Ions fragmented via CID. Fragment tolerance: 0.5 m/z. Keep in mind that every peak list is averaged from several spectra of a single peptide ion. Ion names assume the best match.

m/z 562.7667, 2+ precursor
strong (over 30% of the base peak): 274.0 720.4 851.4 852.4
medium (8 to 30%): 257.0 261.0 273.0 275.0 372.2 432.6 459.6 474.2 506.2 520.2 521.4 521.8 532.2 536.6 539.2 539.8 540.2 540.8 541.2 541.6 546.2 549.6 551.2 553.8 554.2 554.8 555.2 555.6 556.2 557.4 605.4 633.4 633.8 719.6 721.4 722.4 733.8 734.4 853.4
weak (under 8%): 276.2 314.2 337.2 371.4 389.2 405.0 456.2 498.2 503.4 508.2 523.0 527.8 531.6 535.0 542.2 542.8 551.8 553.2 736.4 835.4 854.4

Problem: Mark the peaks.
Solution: {"389.2": "y3", "520.2": "y4", "633.4": "y5", "720.4": "y6", "851.4": "y7", "506.2": "y8 2+", "274.0": "b2", "605.4": "b5", "736.4": "b6", "372.2": "y3-NH3", "474.2": "b4-H2O", "261.0": "y2 or y4 2+", "553.8": "precursor-H2O 2+", "721.4": "y6 M+1", "852.4": "y7 M+1"}

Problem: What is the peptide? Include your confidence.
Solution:
#1 IC(+57.02)MSLMQNK	near certain

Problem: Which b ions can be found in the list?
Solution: b2, b5 and b6.

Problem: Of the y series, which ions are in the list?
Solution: y3, y4, y5, y6, y7 and y8.

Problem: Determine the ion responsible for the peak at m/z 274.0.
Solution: You are looking at b2 at m/z 274.0, which corresponds to the first 2 residues (IC), charge 1+.